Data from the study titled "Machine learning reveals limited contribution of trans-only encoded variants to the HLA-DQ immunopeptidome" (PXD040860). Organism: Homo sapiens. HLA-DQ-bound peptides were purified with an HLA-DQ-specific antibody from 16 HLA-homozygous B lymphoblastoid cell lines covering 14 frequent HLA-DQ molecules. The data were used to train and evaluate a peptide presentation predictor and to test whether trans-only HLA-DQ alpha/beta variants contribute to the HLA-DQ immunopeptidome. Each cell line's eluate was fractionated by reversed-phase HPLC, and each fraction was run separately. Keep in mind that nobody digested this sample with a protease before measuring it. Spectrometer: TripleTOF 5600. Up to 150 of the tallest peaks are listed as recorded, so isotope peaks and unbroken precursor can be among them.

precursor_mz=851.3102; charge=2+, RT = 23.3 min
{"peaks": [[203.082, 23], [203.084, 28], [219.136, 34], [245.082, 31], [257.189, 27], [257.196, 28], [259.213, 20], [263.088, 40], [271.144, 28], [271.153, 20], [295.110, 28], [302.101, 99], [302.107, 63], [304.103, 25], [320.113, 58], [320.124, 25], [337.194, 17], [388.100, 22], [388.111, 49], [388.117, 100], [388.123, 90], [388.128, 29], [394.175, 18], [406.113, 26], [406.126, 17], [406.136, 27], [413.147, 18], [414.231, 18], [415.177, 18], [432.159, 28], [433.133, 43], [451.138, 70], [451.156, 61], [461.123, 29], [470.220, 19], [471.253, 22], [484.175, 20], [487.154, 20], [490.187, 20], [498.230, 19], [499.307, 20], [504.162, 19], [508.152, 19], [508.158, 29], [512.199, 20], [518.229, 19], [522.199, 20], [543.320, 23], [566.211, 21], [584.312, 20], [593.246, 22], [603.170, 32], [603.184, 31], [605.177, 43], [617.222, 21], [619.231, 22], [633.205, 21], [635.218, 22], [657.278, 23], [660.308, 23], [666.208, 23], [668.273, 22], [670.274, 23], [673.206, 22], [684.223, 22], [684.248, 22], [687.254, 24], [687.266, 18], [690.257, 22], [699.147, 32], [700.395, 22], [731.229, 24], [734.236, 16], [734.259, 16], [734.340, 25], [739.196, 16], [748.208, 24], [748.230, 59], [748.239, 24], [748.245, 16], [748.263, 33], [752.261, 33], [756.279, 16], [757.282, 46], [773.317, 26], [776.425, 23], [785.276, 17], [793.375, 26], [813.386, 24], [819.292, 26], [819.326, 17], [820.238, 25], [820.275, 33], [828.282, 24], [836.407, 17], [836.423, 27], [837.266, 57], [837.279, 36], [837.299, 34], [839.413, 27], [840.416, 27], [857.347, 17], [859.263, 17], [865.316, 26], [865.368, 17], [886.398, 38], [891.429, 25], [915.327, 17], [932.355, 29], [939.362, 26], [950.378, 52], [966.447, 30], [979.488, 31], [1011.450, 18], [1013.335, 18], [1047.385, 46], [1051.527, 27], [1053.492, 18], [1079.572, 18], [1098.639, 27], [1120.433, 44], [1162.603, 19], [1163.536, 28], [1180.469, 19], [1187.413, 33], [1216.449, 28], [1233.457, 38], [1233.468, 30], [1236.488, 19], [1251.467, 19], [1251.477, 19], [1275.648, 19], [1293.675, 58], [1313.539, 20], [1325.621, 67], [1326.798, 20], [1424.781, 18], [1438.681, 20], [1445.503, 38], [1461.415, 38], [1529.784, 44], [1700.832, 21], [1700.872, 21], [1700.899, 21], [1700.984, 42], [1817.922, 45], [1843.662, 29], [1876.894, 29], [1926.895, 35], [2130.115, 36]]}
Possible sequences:
1) EEM[+15.9949]MNDAIDDAMGDE, probability 0.90
PTMs: oxidation on M3; Error: +12.1 ppm; Intensity explained: 24%; Backbone bonds with an ion: 7 of 14; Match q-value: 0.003; From protein: Charged multivesicular body protein 2a (CHMP2A, O43633); Protein's organism: Homo sapiens; Residues whose order the peaks leave open: E1-M3, M4-A7, D14-E15
Interpreted peaks: 245.08 y2-H2O, 263.09 y2, 302.10 y3-H2O, 304.10 internal MGD, 320.11 y3, 388.12 b3-H2O, 406.14 b3, 432.16 internal MNDA, 433.13 y4-H2O, 451.16 y4, 508.16 internal M[+15.9949]MND, 522.20 y5, 619.23 y6-H2O, 633.21 b5-H2O, 734.24 y7-H2O, 748.23 b6-H2O, 752.26 y7, 819.29 b7-H2O, 820.24 b7-NH3, 837.28 b7, 865.32 y8, 932.36 b8-H2O, 950.38 b8, 1047.39 b9-H2O, 1180.47 b10, 1233.46 b11-H2O, 1251.47 b11